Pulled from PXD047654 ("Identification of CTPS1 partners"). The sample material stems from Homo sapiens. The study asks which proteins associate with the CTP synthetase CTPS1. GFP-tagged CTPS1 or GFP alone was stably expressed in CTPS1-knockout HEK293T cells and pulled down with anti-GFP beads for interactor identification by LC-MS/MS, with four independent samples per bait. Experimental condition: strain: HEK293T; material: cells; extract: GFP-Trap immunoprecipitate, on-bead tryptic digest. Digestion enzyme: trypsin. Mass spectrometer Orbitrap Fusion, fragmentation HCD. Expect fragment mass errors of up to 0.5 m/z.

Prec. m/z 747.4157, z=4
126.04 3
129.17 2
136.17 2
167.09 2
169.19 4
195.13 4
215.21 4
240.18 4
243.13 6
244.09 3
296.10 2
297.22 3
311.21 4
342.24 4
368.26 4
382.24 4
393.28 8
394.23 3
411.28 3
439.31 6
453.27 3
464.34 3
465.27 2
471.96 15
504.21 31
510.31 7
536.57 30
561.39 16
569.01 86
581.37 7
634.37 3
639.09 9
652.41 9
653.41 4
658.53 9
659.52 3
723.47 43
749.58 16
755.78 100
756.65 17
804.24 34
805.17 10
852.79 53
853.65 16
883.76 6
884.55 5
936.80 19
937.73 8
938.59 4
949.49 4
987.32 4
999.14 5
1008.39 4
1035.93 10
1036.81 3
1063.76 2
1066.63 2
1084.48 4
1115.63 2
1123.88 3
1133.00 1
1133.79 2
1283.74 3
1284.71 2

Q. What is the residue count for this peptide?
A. Residues: 34.

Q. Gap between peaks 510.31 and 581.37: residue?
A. The match is alanine (A): gap 71.06, residue mass 71.04.

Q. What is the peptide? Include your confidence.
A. GAPAAAAAAAPPPTPAPPPPPAPVAAAAPARAPR (99%)

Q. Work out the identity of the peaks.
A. 129.17 b2 | 297.22 b4 | 368.26 b5 | 439.31 b6 | 510.31 b7 | 536.57 y17+++ | 569.01 y18+++ | 581.37 b8 | 634.37 b9-H2O | 652.41 b9 | 653.41 b9 M+1 | 658.53 y14++ or y21+++ | 723.47 b10 | 749.58 y24-H2O+++ | 755.78 y24+++ or y16++ | 804.24 y17++ | 852.79 y18++ | 936.80 y20++ | 987.32 y21++ | 1035.93 y22++ | 1115.63 b14 | 1283.74 b16 | 1284.71 b16 M+1